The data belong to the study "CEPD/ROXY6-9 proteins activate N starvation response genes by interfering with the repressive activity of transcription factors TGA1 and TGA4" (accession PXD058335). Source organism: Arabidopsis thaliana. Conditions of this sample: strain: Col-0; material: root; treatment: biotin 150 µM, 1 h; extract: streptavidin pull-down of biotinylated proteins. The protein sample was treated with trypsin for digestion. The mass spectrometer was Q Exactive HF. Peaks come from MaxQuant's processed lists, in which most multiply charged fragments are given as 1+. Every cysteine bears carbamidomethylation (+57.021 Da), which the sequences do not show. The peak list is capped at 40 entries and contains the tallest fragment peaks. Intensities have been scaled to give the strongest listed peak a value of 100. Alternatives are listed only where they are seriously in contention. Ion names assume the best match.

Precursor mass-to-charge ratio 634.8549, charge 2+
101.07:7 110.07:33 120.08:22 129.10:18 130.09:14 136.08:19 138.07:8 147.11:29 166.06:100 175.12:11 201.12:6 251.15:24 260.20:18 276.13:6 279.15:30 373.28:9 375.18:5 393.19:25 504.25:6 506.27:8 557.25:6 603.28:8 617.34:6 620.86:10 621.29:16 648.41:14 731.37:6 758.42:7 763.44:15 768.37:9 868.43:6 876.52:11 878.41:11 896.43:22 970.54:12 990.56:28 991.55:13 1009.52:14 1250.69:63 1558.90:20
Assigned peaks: 101.07 imm. Q; 110.07 imm. H; 120.08 imm. F; 129.10 y1-H2O; 130.09 y1-NH3; 138.07 a1; 147.11 y1; 166.06 b1; 251.15 a2; 260.20 y2; 276.13 int. FQ; 279.15 b2; 373.28 y3; 375.18 b3-H2O; 393.19 b3; 504.25 int. LDFQ; 506.27 b4; 603.28 b5-H2O; 648.41 y5; 763.44 y6; 768.37 b6; 868.43 a7; 876.52 y7; 878.41 b7-H2O; 896.43 b7; 990.56 y8; 1009.52 b8
Best hit: [+27.9949]-HLNLDFQLIK
Confidence: highly likely, 85%
Mods: formylation on the N-terminus
Elemental formula: C59H93N15O16
Monoisotopic mass: 1267.6925 Da
Precursor mass error: +2.2 ppm
Intensity explained: 72%
Bonds covered: 9 of 9
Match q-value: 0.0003